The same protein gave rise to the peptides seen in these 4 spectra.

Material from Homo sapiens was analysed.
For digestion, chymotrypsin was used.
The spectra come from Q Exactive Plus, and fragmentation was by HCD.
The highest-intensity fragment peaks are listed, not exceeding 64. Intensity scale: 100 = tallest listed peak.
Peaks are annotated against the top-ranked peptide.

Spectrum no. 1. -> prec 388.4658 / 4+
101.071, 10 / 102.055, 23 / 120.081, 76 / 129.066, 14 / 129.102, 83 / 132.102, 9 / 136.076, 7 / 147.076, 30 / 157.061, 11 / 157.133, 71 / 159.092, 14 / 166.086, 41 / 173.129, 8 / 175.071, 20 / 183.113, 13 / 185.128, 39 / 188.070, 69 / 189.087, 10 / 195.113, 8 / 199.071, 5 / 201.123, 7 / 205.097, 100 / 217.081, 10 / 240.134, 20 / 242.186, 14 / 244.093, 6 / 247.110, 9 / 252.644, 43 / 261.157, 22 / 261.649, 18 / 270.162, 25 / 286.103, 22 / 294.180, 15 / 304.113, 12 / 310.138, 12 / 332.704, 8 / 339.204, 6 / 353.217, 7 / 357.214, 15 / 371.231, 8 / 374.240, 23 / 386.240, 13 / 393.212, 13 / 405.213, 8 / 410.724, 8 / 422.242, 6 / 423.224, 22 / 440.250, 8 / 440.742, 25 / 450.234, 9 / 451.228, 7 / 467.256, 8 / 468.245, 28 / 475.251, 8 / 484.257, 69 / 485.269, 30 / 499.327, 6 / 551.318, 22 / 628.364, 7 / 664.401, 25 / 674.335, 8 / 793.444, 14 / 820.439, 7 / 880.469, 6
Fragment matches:
166.086  y1
294.180  y2
423.224  y3
551.318  y4
664.401  y5
332.704  y5(2+)
793.444  y6
880.469  y7
440.742  y7(2+)
484.257  y8(2+)
242.186  b2
357.214  b3
485.269  b4
405.213  y3-18
475.251  y8-18(2+)
339.204  b3-18
467.256  b4-18
468.245  b4-17
286.103  int SSE-18
304.113  int SSE
353.217  int EIK-18
371.231  int EIK
386.240  int KEK
499.327  int IKEK
101.071  immonium Q
102.055  immonium E
120.081  immonium F
Candidate: KLDQVSSEIKEKF, probability 99%

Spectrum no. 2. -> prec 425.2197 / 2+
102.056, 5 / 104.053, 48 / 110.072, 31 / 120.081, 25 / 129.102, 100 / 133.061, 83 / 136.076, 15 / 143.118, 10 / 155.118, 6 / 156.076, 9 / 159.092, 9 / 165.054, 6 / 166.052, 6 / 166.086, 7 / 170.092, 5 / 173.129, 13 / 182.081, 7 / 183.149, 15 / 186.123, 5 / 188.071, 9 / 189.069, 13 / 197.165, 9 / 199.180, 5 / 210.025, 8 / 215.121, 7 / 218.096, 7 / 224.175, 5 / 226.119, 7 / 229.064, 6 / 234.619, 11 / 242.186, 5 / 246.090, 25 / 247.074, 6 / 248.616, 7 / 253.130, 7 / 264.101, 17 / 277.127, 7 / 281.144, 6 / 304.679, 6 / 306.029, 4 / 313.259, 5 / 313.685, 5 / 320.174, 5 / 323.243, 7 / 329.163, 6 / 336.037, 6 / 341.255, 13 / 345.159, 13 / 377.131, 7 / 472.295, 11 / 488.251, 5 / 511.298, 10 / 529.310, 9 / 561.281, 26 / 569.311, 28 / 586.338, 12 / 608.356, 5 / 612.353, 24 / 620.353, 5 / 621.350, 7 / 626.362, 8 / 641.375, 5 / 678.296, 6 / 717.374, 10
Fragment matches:
133.061  y1
264.101  y2
242.186  b2
341.255  b3
472.295  b4
586.338  b5
717.374  b6
246.090  y2-18
247.074  y2-17
224.175  b2-18
323.243  b3-18
569.311  b5-17
313.259  a3
345.159  int VMN
377.131  int MNM
104.053  immonium M
Candidate: KIVMNMN, probability 99%

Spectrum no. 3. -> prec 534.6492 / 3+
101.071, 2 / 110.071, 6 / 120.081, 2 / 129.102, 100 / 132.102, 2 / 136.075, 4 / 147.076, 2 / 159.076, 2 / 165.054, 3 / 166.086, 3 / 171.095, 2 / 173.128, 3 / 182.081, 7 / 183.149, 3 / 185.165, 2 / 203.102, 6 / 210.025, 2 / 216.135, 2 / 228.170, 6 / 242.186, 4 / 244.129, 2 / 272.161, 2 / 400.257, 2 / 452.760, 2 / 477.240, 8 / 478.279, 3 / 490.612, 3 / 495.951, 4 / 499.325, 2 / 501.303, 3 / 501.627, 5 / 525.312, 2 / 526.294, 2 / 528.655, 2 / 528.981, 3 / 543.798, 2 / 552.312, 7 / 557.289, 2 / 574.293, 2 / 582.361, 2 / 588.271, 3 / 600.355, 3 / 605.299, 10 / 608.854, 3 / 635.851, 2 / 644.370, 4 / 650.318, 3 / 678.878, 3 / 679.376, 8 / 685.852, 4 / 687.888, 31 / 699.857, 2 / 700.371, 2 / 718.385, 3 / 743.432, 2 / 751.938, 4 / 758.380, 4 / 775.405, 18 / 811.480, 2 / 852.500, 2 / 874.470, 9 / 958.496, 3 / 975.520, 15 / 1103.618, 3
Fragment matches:
477.240  y4
605.299  y5
718.385  y6
775.405  y7
874.470  y8
975.520  y9
1103.618  y10
552.312  y10(2+)
608.854  y11(2+)
644.370  y12(2+)
687.888  y13(2+)
751.938  y14(2+)
501.627  y14(3+)
228.170  b2
499.325  b5
588.271  y5-17
700.371  y6-18
758.380  y7-17
958.496  y9-17
543.798  y10-17(2+)
678.878  y13-18(2+)
679.376  y13-17(2+)
159.076  int SA
216.135  int KS
242.186  int IK
272.161  int SAI
400.257  int KSAI
101.071  immonium Q
Candidate: VKSAIKTVGLQSRTN, probability 99%

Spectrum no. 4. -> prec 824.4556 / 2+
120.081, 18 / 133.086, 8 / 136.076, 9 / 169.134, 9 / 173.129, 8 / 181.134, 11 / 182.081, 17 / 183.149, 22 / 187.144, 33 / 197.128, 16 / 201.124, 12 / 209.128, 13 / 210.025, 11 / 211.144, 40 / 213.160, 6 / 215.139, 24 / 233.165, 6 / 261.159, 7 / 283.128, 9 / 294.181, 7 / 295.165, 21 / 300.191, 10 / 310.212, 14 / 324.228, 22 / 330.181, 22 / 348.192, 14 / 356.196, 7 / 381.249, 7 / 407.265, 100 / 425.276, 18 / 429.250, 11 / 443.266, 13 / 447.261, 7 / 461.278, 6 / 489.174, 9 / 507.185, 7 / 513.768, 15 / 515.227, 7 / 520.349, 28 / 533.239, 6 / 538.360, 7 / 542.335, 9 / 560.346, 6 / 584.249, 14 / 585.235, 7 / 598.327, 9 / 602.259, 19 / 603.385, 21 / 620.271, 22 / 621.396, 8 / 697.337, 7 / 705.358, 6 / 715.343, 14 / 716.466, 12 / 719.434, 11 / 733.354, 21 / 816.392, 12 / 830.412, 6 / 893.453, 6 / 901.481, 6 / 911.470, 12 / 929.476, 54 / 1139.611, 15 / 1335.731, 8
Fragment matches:
182.081  y1
295.165  y2
719.434  y6
201.124  b2
620.271  b7
733.354  b8
830.412  b9
929.476  b10
1139.611  b12
602.259  b7-18
715.343  b8-18
911.470  b10-18
1335.731  b14-18
173.129  a2
705.358  a8
901.481  a10
294.181  int PVP
310.212  int LPV
324.228  int PLL
407.265  int LPVP
425.276  int PLLT
520.349  int PVPLL
538.360  int PLLTI
621.396  int PVPLLT
136.076  immonium Y
Candidate: ISSGSGMLPVPLLTIY, probability 99%

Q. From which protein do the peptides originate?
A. Very-long-chain 3-oxoacyl-CoA reductase (HSD17B12, Q53GQ0).

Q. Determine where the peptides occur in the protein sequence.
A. KLDQVSSEIKEKF (86-98), ISSGSGMLPVPLLTIY (187-202), VKSAIKTVGLQSRTN (256-270), KIVMNMN (292-298).

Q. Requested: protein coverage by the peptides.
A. 16% of the sequence (51 out of 312 residues).